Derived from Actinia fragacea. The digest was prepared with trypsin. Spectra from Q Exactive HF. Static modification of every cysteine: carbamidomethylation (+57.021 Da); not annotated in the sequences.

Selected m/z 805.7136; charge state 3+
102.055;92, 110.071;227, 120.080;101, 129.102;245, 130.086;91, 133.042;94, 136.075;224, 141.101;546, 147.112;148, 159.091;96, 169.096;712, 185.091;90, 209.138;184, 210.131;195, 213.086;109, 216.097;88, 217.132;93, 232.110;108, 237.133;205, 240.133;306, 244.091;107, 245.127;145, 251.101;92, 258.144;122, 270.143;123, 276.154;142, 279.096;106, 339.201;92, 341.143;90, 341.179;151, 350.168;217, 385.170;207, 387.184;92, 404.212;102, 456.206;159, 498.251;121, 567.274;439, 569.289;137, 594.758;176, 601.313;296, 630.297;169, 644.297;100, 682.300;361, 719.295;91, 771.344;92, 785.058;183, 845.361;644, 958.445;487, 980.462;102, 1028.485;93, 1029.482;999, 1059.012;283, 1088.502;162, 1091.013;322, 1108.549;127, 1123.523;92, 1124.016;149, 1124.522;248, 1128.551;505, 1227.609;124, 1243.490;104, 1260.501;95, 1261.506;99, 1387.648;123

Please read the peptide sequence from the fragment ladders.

Precursor m/z = 805.7136, charge = 3+, neutral mass = 2414.119 Da.

y series read C-terminus first; origin at water plus a proton (19.018):
y1 147.112: +128.094 = K
y2 276.154: +129.042 = E
y3 404.212: +128.058 = Q
y4 567.274: +163.062 = Y
y5 682.300: +115.026 = D
y6 845.361: +163.061 = Y
y7 958.445: +113.084 = L/I
y8 1029.482: +71.037 = A
y9 1128.551: +99.069 = V
y10 1227.609: +99.058 = V
y11 1387.648: +160.039 = C(+57.02)
Step from the final y ion to the whole peptide (MH+): 1027.48 = residues left unassigned

b ladder from the N-terminus, baseline proton = 1.007:
b2 169.096: +168.089 = a gap consistent with A + P
b3 240.133: +71.037 = A
b4 341.179: +101.046 = T
b5 456.206: +115.027 = D
b6 569.289: +113.083 = L/I
b8 771.344: +202.055 = a gap consistent with D + S
b10 1028.485: +257.141 = a gap consistent with E + K, or R + T

Combined: <168.089>ATDL<202.055><257.141>CVVALYDYQEK. These steps give only the mass of each gap. L is written for L/I.

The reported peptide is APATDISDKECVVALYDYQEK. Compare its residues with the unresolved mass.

Gap 168.089 -> AP (168.090)
Gap 202.055 -> SD (202.059)
Gap 257.141 -> KE (257.138)
Calculated mass 2414.131 Da; observed 2414.119 Da.

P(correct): 99%
Peaks accounted for: [(147.112, "y1+"), (276.154, "y2+"), (404.212, "y3+"), (567.274, "y4+"), (682.300, "y5+"), (845.361, "y6+"), (958.445, "y7+"), (1029.482, "y8+"), (1128.551, "y9+"), (1227.609, "y10+"), (1387.648, "y11+"), (980.462, "y16++"), (1088.502, "y18++"), (1124.016, "y19++"), (169.096, "b2+"), (240.133, "b3+"), (341.179, "b4+"), (456.206, "b5+"), (569.289, "b6+"), (771.344, "b8+"), (1028.485, "b10+"), (594.758, "b11++"), (644.297, "b12++"), (129.102, "y1-H2O+"), (130.086, "y1-NH3+"), (258.144, "y2-H2O+"), (387.184, "y3-NH3+"), (141.101, "a2+"), (251.101, "int(YD-CO)"), (270.143, "int(PAT)"), (279.096, "int(YD)"), (385.170, "int(PATD)"), (498.251, "int(PATDI)"), (102.055, "immonium E"), (133.042, "immonium C(cam)"), (136.075, "immonium Y"), (1124.522, "y19++ M+1")]